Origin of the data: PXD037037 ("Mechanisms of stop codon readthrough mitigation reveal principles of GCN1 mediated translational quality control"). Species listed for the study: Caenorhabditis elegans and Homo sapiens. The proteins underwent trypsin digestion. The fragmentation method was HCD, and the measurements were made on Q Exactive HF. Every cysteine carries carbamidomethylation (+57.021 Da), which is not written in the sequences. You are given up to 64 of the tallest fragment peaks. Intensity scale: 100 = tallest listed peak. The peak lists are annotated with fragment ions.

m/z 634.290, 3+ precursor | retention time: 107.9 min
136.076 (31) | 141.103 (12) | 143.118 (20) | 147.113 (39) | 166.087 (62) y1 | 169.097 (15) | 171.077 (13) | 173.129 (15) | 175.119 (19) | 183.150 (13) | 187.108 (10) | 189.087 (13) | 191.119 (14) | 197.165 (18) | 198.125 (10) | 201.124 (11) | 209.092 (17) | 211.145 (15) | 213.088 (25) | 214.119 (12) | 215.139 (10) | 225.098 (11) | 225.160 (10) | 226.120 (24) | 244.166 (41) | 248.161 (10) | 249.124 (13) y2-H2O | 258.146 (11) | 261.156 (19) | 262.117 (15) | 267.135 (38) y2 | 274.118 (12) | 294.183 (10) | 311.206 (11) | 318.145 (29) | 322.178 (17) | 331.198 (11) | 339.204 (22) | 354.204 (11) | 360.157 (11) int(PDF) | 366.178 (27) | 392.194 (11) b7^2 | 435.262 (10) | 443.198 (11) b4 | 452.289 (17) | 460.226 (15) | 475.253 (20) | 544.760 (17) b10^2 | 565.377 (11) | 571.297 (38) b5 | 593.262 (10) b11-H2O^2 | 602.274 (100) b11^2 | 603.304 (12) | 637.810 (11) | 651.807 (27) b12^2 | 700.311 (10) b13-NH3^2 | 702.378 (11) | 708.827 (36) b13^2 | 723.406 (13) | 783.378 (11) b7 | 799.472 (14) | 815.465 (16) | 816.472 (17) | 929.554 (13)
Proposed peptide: RDNGKPDFSADVNMSTF
Confidence: near certain
Other candidates: none in contention
Molecular formula: C80H121N23O29S
Matched intensity: 33%
Backbone bonds with an ion: 9 of 16
Source protein: RRM domain-containing protein (hrpr-1, Q9NLD1)